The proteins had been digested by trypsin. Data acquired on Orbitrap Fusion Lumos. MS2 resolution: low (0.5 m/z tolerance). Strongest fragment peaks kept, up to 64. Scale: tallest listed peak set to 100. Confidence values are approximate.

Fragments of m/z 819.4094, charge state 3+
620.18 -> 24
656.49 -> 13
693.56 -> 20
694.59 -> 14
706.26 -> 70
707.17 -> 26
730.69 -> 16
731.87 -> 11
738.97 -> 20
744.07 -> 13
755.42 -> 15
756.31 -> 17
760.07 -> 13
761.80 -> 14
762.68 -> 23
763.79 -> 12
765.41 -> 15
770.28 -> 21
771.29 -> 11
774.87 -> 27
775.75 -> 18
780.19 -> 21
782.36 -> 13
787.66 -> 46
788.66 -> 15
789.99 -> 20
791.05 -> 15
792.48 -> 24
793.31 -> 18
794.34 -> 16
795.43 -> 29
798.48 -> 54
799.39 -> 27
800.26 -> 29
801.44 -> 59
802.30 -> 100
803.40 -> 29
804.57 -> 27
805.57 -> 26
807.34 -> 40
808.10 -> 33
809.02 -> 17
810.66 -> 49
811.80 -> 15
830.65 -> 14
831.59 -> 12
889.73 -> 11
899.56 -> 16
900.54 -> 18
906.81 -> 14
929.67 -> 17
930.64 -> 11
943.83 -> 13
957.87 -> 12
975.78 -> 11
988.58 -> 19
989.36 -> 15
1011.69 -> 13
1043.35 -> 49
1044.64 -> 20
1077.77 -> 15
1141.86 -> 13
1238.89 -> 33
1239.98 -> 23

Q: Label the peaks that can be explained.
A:
620.18 y10^2+
706.26 y12^2+
899.56 b8
900.54 y15^2+
1043.35 y18^2+
1238.89 y10
1239.98 y10 isotope

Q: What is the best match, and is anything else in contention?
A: NEKGEVIEM[+15.9949]TAPVLVHPYEER, high

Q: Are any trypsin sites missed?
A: 1 altogether: after K3.